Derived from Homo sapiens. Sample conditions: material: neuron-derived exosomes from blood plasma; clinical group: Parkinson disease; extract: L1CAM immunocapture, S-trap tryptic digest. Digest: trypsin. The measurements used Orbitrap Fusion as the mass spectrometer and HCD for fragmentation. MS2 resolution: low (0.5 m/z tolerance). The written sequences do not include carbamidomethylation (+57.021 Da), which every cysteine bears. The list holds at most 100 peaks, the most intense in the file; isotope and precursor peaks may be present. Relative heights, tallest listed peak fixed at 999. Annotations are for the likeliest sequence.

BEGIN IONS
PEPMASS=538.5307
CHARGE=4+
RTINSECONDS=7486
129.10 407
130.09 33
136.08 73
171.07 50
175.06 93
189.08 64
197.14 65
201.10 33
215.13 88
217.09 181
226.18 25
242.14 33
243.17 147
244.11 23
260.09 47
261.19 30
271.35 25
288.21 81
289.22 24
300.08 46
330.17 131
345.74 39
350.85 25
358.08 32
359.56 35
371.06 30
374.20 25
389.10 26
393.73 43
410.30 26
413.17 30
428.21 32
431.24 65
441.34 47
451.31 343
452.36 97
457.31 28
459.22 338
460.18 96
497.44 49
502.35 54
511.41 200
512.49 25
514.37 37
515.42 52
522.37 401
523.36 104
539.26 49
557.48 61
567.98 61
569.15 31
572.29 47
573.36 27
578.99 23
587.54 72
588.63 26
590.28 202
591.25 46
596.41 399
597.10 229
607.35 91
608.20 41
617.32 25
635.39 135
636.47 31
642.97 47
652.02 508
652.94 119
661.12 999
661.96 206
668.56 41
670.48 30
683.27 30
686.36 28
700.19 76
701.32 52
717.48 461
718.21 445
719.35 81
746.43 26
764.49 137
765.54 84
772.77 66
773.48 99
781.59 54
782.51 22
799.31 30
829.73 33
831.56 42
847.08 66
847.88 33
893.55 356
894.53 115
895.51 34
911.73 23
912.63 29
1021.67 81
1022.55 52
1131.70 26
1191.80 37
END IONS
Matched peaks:
* 175.06 = y1 +R
* 288.21 = y2 +L
* 451.31 = y3 +Y
* 522.37 = y4 +A
* 635.39 = y5 +L
* 764.49 = y6 +E
* 893.55 = y7 +E
* 1021.67 = y8 +K
* 511.41 = y8^2+
* 567.98 = y9^2+ +L
* 1191.80 = y10 +G
* 596.41 = y10^2+
* 661.12 = y11^2+ +E
* 717.48 = y12^2+ +I
* 781.59 = y13^2+ +Q
* 847.08 = y14^2+ +M
* 217.09 = b2 +TD
* 330.17 = b3 +L
* 459.22 = b4 +E
* 590.28 = b5 +M
* 718.21 = b6 +Q
* 831.56 = b7 +I
* 746.43 = y6-H2O
* 652.02 = y11-H2O^2+
* 572.29 = b5-H2O
* 189.08 = a2
* 136.08 = imm. Y
* 452.36 = y3 13C
* 460.18 = b4 13C
* 523.36 = y4 13C
* 591.25 = b5 13C
* 636.47 = y5 13C
* 719.35 = b6 13C
* 765.54 = y6 13C
* 894.53 = y7 13C
* 1022.55 = y8 13C
Assignment: TDLEMQIEGLKEELAYLR, near certain, 99%
Modifications: none; Chemical formula: C94H155N23O32S; Precursor error: +0.4 ppm; Bond coverage: 16 of 17; From protein: Keratin, type I cytoskeletal 16 (KRT16, P08779); Position in protein: 235-252; Taxon: Homo sapiens; Precursor neutral mass: 2150.094 Da; Residues whose order the peaks leave open: T1-D2